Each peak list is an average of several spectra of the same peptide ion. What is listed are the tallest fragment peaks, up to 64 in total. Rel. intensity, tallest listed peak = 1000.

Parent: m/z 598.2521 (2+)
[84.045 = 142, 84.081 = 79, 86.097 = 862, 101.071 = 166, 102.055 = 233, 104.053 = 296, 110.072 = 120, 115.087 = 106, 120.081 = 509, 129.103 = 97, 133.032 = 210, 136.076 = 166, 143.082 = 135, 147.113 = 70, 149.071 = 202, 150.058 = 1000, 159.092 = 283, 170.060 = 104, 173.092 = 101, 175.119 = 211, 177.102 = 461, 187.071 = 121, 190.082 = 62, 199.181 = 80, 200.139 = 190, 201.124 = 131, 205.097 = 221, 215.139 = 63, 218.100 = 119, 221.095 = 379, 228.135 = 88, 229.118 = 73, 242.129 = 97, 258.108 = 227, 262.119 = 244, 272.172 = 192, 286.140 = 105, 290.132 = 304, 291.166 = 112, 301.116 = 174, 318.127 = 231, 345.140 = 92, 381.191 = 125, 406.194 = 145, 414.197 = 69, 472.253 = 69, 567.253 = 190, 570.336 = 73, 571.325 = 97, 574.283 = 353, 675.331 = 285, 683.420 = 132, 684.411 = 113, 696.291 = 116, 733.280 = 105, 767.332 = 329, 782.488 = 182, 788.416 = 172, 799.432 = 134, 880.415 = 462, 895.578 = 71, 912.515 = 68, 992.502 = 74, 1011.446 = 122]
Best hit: AADMTGADIEAM
How sure: good
PTMs: none; Molecular formula: C47H78N12O20S2; Monoisotopic mass: 1194.4897 Da; Share of listed intensity explained: 29%; Bond coverage: 5 of 11; Protein's organism: Escherichia coli
Peak annotations: {"y1": 150.06, "immonium L/I": 86.10, "y2": 221.10, "immonium M": 104.05, "immonium E": 102.06, "b3": 258.11, "immonium E-H2O": 84.05, "b2": 143.08, "a2": 115.09, "b8": 733.28, "internal TGAD": 345.14}

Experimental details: Sample species: Escherichia coli. Fragmentation was done with HCD.